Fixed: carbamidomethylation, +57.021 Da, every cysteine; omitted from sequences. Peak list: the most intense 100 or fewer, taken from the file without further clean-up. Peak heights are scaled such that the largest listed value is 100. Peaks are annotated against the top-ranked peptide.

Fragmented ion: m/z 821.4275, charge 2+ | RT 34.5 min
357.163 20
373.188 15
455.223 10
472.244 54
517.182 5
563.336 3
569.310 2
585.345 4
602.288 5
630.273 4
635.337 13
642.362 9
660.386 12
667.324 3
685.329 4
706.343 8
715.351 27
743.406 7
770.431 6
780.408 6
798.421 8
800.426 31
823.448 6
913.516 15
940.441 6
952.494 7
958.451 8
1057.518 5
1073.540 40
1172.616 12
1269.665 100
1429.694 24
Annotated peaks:
- 472.244: y4
- 585.345: y5
- 642.362: y6
- 743.406: y7
- 800.426: y8
- 913.516: y9
- 1073.540: y10
- 1172.616: y11
- 1269.665: y12
- 635.337: y12++
- 1429.694: y13
- 715.351: y13++
- 373.188: b3
- 569.310: b5
- 1057.518: b10
- 455.223: y4-NH3
- 706.343: y13-H2O++
Call: LVCPVCLGTGLPNNK
Confidence: confident
Modifications: only the fixed ones
Monoisotopic mass: 1640.8378 Da
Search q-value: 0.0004
Precursor neutral mass: 1640.840 Da

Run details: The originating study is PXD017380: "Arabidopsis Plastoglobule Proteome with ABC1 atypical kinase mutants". The sample analysed here came from Arabidopsis thaliana. Sample conditions: strain: Col-0; time: 2.5 weeks growth; medium: soil, 16 hour photoperiod. The digest was prepared with trypsin. For these measurements the instrument was Q Exactive.